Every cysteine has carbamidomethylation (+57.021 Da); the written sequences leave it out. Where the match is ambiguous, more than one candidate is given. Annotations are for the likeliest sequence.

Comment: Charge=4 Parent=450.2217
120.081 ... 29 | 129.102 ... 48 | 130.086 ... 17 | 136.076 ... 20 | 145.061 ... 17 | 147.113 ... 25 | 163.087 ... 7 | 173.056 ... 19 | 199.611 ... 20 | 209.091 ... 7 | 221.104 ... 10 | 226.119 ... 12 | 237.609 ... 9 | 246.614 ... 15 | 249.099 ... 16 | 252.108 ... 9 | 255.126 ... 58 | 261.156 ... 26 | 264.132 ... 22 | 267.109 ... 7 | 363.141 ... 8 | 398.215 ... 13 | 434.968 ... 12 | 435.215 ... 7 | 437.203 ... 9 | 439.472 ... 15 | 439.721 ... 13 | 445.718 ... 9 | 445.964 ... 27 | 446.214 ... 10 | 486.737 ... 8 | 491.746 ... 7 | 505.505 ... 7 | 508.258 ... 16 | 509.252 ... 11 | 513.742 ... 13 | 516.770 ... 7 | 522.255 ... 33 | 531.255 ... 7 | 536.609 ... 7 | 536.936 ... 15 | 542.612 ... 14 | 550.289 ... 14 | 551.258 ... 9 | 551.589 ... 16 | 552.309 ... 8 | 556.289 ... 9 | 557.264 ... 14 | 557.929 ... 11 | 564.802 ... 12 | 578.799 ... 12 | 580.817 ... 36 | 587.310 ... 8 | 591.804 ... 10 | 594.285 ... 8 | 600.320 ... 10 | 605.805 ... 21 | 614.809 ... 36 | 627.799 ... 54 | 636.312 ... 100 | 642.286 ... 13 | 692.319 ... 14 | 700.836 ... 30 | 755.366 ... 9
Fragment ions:
ion	m/z
y1 +K	147.113
y2 +N	261.156
y3 +H	398.215
y3²⁺	199.611
y4²⁺ +E	264.132
y5 +D	642.286
y6 +I	755.366
y13³⁺	542.612
b1 +[+43.0058]-E	173.056
b6²⁺	437.203
b7²⁺ +V	486.737
b8²⁺ +A	522.255
b9²⁺ +I	578.799
b10²⁺ +D	636.312
b11²⁺ +E	700.836
b13³⁺ +HN	551.258
y1-H2O	129.102
y1-NH3	130.086
y4-H2O²⁺	255.126
b8-NH3²⁺	513.742
b10-NH3²⁺	627.799
b11-NH3²⁺	692.319
a1	145.061
prec-H2O⁴⁺	445.718
prec-NH3⁴⁺	445.964
int EH-H2O	249.099
int HN	252.108
int EH	267.109
prec-NH3⁴⁺ M+1	446.214
b13³⁺ M+1	551.589
Peptide call: [+43.0058]-EMERQRVAIDEHNK
Probability: 85%
Other possibilities: none of these - 15%
Modified residues: carbamylation on the N-terminus
Elemental formula: C72H120N26O26S
Theoretical neutral mass: 1796.8588 Da
Protein match: Structural maintenance of chromosomes protein (LOC113505843, A0A7E5WUG4)
Position in protein: 440-453
Order taken from the database: M2-R6

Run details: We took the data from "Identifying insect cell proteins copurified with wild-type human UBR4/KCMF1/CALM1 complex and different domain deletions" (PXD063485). organism=Trichoplusia ni. The peptides come from proteins digested with trypsin. Data were collected with HCD fragmentation on Orbitrap Exploris 480.